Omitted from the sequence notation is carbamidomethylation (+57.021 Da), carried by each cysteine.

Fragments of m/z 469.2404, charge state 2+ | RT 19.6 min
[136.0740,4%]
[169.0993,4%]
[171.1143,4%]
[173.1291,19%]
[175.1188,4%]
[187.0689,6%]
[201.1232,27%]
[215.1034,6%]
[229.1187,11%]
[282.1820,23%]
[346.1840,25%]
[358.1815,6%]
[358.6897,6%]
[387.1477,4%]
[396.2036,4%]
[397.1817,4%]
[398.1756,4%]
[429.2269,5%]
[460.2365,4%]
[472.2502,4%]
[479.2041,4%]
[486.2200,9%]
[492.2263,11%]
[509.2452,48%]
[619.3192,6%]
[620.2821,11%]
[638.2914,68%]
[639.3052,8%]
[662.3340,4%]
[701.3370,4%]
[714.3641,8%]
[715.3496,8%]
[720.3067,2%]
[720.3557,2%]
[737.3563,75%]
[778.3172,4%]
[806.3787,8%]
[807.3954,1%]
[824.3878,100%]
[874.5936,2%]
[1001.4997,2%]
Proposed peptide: ISVEYGNR [near certain]
Calculated monoisotopic mass: 936.4665 Da
Error: -0.3 ppm
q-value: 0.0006
Protein: Endo-1,4-beta-xylanase 4 (LOC101497620, A0A1S2Y7U2)
Position in protein: 509-516
Organism: Cicer arietinum
Neutral mass: 936.466 Da
Fragment matches: 136.0740 [imm(Y)], 173.1291 [a2+], 175.1188 [y1+], 201.1232 [b2+], 229.1187 [VE internal], 282.1820 [b3-H2O+], 346.1840 [y3+], 460.2365 [precursor-H2O++], 509.2452 [y4+], 620.2821 [y5-H2O+], 638.2914 [y5+], 737.3563 [y6+], 806.3787 [y7-H2O+], 824.3878 [y7+]

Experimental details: Source organism: Cicer arietinum. Proteolysis was carried out with trypsin. What were the spectra measured on? TripleTOF 6600.